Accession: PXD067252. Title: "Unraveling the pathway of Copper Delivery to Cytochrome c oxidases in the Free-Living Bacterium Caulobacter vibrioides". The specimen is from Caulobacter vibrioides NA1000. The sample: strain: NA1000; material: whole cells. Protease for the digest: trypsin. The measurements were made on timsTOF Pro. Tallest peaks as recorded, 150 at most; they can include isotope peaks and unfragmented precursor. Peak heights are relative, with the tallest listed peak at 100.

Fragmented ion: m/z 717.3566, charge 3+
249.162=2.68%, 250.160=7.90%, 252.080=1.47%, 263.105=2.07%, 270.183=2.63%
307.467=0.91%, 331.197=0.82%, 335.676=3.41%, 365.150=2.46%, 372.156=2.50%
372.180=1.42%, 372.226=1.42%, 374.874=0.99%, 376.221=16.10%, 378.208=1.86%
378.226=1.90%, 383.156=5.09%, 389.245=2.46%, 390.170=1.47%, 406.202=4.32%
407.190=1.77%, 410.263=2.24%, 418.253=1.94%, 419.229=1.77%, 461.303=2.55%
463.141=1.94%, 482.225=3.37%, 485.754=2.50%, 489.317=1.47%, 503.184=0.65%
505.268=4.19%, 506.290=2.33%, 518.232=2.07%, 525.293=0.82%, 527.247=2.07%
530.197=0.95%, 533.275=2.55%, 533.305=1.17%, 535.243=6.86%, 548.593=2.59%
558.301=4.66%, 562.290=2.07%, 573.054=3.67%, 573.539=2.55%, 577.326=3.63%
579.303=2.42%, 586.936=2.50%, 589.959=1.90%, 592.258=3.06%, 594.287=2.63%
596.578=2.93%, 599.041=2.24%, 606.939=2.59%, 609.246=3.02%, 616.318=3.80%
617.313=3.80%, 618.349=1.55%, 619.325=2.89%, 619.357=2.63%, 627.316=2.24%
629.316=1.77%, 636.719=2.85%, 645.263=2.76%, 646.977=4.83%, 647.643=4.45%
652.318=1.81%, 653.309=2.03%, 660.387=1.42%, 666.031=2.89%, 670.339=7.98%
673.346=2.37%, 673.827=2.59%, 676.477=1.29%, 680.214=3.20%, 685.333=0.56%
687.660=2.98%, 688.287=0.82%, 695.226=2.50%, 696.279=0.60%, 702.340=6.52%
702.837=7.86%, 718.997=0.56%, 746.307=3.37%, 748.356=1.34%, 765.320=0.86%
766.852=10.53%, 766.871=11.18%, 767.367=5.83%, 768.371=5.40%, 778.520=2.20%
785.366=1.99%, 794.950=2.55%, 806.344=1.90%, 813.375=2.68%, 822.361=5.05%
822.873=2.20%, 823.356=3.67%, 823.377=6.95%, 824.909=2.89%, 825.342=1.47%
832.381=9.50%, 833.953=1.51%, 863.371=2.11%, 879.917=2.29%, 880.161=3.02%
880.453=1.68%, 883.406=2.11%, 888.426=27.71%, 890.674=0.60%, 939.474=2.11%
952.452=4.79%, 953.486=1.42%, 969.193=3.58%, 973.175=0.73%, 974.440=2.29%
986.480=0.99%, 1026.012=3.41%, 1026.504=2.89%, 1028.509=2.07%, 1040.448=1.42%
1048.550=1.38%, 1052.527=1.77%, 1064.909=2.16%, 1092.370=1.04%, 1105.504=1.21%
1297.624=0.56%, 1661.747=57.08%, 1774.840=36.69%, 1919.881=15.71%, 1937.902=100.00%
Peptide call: VIYLEEGDYVALDHDSRR (firm)
Molecular formula: C94H144N26O32
Calculated monoisotopic mass: 2149.0440 Da
Mass error: +1.8 ppm
Backbone bonds with an ion: 12 of 17
Protein's organism: Caulobacter vibrioides
Fragment annotation: {"335.676": "y5²⁺", "372.180": "internal-LEE", "376.221": "b3", "418.253": "y3", "489.317": "b4", "533.275": "y4", "535.243": "internal-YLEE", "616.318": "y10²⁺", "618.349": "b5", "652.318": "y5-H2O", "653.309": "y5-NH3", "670.339": "y5", "673.827": "y11²⁺", "702.340": "y12²⁺", "702.837": "y12²⁺ iso1", "766.852": "y13²⁺", "785.366": "y6", "822.361": "y14-H2O²⁺", "822.873": "y14-NH3²⁺", "880.453": "y7-H2O", "952.452": "y8-NH3", "1026.012": "y17²⁺", "1661.747": "y14", "1774.840": "y15", "1919.881": "y16-H2O", "1937.902": "y16"}